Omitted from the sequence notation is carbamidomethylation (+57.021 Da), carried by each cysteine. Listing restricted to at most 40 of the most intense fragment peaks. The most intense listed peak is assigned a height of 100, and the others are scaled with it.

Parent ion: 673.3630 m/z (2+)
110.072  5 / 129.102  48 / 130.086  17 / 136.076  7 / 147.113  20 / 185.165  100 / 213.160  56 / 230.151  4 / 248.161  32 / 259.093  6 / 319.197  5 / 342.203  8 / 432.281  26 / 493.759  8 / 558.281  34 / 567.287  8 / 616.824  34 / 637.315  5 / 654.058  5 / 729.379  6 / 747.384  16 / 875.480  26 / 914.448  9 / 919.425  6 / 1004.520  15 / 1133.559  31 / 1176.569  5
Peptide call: IVEEKEADLATK
Confidence: high, 99%
PTMs: none | Molecular formula: C58H100N14O22 | Mass error: -1.6 ppm | Matched intensity: 94% | Species: Caulobacter vibrioides | Neutral mass: 1344.711 Da | Residues the ladder does not order: E6-D8
Peak annotations: 147.113 = y1; 248.161 = y2; 319.197 = y3; 432.281 = y4; 747.384 = y7; 875.480 = y8; 1004.520 = y9; 1133.559 = y10; 567.287 = y10++; 616.824 = y11++; 213.160 = b2; 342.203 = b3; 914.448 = b8; 129.102 = y1-H2O; 130.086 = y1-NH3; 230.151 = y2-H2O; 729.379 = y7-H2O; 493.759 = y9-H2O++; 558.281 = y10-H2O++; 185.165 = a2; 259.093 = EE internal

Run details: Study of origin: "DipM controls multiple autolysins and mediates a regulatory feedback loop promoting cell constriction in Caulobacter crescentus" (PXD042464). This one is from Caulobacter vibrioides. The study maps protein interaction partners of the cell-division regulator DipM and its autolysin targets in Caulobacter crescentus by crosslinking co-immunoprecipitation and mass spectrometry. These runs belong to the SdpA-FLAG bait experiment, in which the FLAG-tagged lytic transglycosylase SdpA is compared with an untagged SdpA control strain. The sample: strain: NA1000 derivative; material: cells; extract: anti-FLAG co-immunoprecipitation after formaldehyde crosslinking. The digestion used trypsin. For these measurements the instrument was Q Exactive Plus and fragmentation was done by HCD.